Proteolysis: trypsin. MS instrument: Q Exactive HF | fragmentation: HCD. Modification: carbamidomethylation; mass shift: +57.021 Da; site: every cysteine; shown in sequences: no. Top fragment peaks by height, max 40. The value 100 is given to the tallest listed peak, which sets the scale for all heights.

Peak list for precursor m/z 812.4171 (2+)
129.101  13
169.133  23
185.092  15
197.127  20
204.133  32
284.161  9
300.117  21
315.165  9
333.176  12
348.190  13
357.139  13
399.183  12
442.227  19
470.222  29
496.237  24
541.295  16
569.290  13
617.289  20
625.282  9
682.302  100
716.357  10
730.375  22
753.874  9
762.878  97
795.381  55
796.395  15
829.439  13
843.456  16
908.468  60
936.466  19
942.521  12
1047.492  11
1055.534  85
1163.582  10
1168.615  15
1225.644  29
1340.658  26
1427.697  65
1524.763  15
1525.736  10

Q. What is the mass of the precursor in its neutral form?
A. A neutral mass of 1622.820 Da follows from (m/z − 1.00728) × 2.

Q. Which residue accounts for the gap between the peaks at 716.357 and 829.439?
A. Peak-to-peak difference 113.082; matches leucine or isoleucine (L/I), residue mass 113.084.

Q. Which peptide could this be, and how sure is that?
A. VPSDGLFLIGEYEGK - 0.99

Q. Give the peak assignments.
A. 129.10 [y1-H2O] | 169.13 [a2] | 185.09 [internal PS] | 197.13 [b2] | 204.13 [y2] | 284.16 [b3] | 300.12 [internal PSD] | 315.17 [y3-H2O] | 333.18 [y3] | 357.14 [internal PSDG] | 399.18 [b4] | 470.22 [internal PSDGL] | 496.24 [y4] | 541.30 [a6] | 569.29 [b6] | 617.29 [internal PSDGLF] | 625.28 [y5] | 682.30 [y6] | 716.36 [b7] | 753.87 [y14-H2O^2+] | 762.88 [y14^2+] | 795.38 [y7] | 829.44 [b8] | 908.47 [y8] | 942.52 [b9] | 1055.53 [y9] | 1168.62 [y10] | 1225.64 [y11] | 1340.66 [y12] | 1427.70 [y13] | 1524.76 [y14]